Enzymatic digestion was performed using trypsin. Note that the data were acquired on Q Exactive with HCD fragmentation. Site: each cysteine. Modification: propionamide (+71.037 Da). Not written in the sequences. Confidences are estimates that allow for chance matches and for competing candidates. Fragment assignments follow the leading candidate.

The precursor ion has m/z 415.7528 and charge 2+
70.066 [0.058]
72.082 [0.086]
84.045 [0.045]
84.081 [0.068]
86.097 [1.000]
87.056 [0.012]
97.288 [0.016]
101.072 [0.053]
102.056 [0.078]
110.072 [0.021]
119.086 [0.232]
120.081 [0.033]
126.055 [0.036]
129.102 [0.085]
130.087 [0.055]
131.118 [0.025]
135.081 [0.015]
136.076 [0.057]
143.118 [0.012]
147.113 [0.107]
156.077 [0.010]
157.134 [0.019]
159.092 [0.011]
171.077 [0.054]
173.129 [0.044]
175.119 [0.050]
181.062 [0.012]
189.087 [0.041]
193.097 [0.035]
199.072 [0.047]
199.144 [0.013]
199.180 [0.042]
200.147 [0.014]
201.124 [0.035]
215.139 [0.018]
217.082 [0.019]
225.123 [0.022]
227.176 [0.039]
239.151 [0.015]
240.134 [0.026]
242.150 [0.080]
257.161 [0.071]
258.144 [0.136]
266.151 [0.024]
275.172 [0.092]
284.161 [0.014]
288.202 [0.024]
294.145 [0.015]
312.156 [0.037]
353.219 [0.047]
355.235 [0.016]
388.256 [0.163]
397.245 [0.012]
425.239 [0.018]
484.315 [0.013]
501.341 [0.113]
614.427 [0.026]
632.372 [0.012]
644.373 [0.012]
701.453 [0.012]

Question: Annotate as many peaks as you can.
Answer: 147.11 is y1 +K, 275.17 is y2 +Q, 388.26 is y3 +L, 501.34 is y4 +L, 614.43 is y5 +L, 701.45 is y6 +S, 217.08 is b2 +ES, 129.10 is y1-H2O, 130.09 is y1-NH3, 257.16 is y2-H2O, 258.14 is y2-NH3, 484.32 is y4-NH3, 199.07 is b2-H2O, 312.16 is b3-H2O, 425.24 is b4-H2O, 102.06 is a1, 189.09 is a2, 173.13 is internal SL-CO, 199.18 is internal LL-CO, 201.12 is internal SL, 227.18 is internal LL, 242.15 is internal LQ, 355.24 is internal LLQ, 84.05 is immonium E-H2O, 84.08 is immonium K-NH3, 86.10 is immonium L/I, 101.07 is immonium Q

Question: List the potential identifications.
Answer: ESLLLQK
Confidence: 0.99
Other candidates: none

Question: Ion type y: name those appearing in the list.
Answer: y1, y2, y3, y4, y5 and y6.

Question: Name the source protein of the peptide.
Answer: Spectrin alpha chain, erythrocytic 1 (SPTA1, P02549), residues 580 to 586.

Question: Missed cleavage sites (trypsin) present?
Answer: Count: 0.